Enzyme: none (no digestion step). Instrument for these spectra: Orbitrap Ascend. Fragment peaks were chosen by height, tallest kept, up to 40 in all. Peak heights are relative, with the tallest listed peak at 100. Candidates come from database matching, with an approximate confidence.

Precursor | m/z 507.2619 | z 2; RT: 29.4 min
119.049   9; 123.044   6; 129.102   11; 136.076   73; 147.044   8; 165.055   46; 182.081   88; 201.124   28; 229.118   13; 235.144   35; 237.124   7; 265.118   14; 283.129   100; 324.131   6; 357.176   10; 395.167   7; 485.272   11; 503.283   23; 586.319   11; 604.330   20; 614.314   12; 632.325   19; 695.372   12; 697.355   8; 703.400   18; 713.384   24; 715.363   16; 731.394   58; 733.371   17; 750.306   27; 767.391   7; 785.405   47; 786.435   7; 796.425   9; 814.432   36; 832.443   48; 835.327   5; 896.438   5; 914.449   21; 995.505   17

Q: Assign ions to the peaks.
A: y1 +Y 182.081 | y2 +T 283.129 | y7 785.405 | y8 +E 914.449 | b2 +VE 229.118 | b6 632.325 | b7 +V 731.394 | b8 +T 832.443 | y2-H2O 265.118 | y7-H2O 767.391 | y8-H2O 896.438 | b6-H2O 614.314 | b7-H2O 713.384 | b8-H2O 814.432 | a2 201.124 | a6 604.330 | a7 703.400 | imm Y 136.076

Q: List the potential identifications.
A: VEKSTSVTY
Assignment confidence: 0.99

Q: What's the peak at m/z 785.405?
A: What appears at m/z 785.405 is y7, namely the last 7 residues (KSTSVTY), charge 1+.

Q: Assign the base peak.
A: The ion observed at m/z 283.129 is y2. It represents the last 2 residues (TY), charge 1+.